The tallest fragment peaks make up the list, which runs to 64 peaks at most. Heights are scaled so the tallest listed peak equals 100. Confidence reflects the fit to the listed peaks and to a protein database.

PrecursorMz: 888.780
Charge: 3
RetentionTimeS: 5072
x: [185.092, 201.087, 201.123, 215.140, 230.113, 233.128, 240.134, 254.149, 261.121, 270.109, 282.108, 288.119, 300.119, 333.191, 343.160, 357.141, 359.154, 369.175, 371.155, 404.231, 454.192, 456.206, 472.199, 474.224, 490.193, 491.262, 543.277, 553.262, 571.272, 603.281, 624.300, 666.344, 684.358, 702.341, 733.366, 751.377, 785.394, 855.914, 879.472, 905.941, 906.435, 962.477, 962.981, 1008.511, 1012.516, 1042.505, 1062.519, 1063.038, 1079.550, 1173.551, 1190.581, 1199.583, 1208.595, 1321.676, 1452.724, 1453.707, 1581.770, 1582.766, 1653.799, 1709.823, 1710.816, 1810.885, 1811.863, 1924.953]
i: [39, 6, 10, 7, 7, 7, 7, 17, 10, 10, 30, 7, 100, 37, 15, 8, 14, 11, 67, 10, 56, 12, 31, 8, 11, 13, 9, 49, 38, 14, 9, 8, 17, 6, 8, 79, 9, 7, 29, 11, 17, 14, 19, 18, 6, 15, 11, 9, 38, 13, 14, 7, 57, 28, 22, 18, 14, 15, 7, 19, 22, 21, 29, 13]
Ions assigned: [(333.19, "y2 +WK"), (404.23, "y3 +A"), (491.26, "y4 +S"), (751.38, "y6 +PY"), (879.47, "y7 +K"), (1008.51, "y8 +E"), (1079.55, "y9 +A"), (1208.60, "y10 +E"), (1321.68, "y11 +I"), (1452.72, "y12 +M"), (1581.77, "y13 +E"), (1709.82, "y15 +GA"), (1810.89, "y16 +T"), (905.94, "y16 2+"), (962.48, "y17 2+ +I"), (1062.52, "y19 2+ +TV"), (1012.52, "b11"), (733.37, "y6-H2O"), (1190.58, "y10-H2O"), (624.30, "b7-H2O"), (230.11, "internal TGA"), (270.11, "internal DAT-H2O"), (282.11, "internal PSD-H2O"), (288.12, "internal DAT"), (300.12, "internal PSD"), (359.15, "internal TGAE"), (371.16, "internal APSD"), (571.27, "internal PSDATV"), (906.44, "y16 2+ M+1"), (962.98, "y17 2+ M+1"), (1582.77, "y13 M+1"), (1710.82, "y15 M+1")]
Putative peptide: VAPSDATVITGAEMIEAEKPYSAWK
Est. probability: 0.99
Could also be: none in contention
Mods: none; Calculated mass: 2663.3153 Da; Matched intensity: 62%; Backbone bonds with an ion: 16 of 24; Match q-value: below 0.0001; Order not fixed by the main ion series: V1-A6, T7-V8, P20-Y21, W24-K25

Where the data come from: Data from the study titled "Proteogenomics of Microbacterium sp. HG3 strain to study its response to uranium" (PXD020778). The specimen is from Microbacterium sp. Conditions of this sample: strain: HG3. The sample was digested using trypsin. Measured on Q Exactive HF.